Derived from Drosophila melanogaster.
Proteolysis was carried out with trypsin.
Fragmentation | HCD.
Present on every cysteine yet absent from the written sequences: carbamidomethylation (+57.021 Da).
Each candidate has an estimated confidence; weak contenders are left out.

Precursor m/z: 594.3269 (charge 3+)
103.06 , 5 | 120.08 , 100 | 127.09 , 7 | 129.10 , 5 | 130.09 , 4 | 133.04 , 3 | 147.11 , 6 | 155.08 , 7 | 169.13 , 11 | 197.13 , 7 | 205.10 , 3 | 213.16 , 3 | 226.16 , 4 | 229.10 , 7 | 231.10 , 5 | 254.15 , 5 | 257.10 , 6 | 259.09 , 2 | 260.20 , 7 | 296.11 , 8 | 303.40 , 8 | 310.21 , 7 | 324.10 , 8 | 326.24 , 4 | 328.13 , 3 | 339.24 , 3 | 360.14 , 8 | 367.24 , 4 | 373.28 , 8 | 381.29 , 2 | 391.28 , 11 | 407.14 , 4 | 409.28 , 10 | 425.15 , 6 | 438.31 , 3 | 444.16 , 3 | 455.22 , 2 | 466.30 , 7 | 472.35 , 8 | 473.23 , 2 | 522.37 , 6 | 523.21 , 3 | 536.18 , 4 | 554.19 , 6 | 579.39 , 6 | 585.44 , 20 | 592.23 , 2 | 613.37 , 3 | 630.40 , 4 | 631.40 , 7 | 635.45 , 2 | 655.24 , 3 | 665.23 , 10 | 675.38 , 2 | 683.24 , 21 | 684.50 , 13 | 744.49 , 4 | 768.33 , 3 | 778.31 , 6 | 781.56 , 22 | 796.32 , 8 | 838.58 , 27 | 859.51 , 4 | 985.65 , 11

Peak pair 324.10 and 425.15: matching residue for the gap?
Delta = 101.05; match: threonine (T) (residue mass 101.05).

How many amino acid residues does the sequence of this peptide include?
Residue count: 15.

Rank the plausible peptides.
CYTEEIFGPVLVILK (confident, 99%)

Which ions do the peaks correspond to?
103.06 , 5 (?) | 120.08 , 100 (F immonium) | 127.09 , 7 (int(GP-28)) | 129.10 , 5 (y1-18) | 130.09 , 4 (y1-17) | 133.04 , 3 (a1) | 147.11 , 6 (y1) | 155.08 , 7 (int(GP)) | 169.13 , 11 (int(PV-28)) | 197.13 , 7 (int(PV)) | 205.10 , 3 (int(FG)) | 213.16 , 3 (int(VL)) | 226.16 , 4 (?) | 229.10 , 7 (?) | 231.10 , 5 (int(TE)) | 254.15 , 5 (int(GPV)) | 257.10 , 6 (?) | 259.09 , 2 (int(EE)) | 260.20 , 7 (y2) | 296.11 , 8 (a2) | 303.40 , 8 (?) | 310.21 , 7 (int(PVL)) | 324.10 , 8 (b2) | 326.24 , 4 (int(LVI)) | 328.13 , 3 (?) | 339.24 , 3 (?) | 360.14 , 8 (int(TEE)) | 367.24 , 4 (int(GPVL)) | 373.28 , 8 (y3) | 381.29 , 2 (?) | 391.28 , 11 (y7^2) | 407.14 , 4 (b3-18) | 409.28 , 10 (int(PVLV)) | 425.15 , 6 (b3) | 438.31 , 3 (?) | 444.16 , 3 (?) | 455.22 , 2 (?) | 466.30 , 7 (?) | 472.35 , 8 (y4) | 473.23 , 2 (int(TEEI)) | 522.37 , 6 (int(PVLVI)) | 523.21 , 3 (int(YTEE)) | 536.18 , 4 (b4-18) | 554.19 , 6 (b4) | 579.39 , 6 (?) | 585.44 , 20 (y5) | 592.23 , 2 (?) | 613.37 , 3 (?) | 630.40 , 4 (?) | 631.40 , 7 (?) | 635.45 , 2 (int(PVLVIL)) | 655.24 , 3 (a5) | 665.23 , 10 (b5-18) | 675.38 , 2 (?) | 683.24 , 21 (b5) | 684.50 , 13 (y6) | 744.49 , 4 (?) | 768.33 , 3 (a6) | 778.31 , 6 (b6-18) | 781.56 , 22 (y7) | 796.32 , 8 (b6) | 838.58 , 27 (y8) | 859.51 , 4 (?) | 985.65 , 11 (y9)

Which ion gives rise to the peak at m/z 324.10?
m/z 324.10 represents b2, namely the first 2 residues (CY), charge 1+.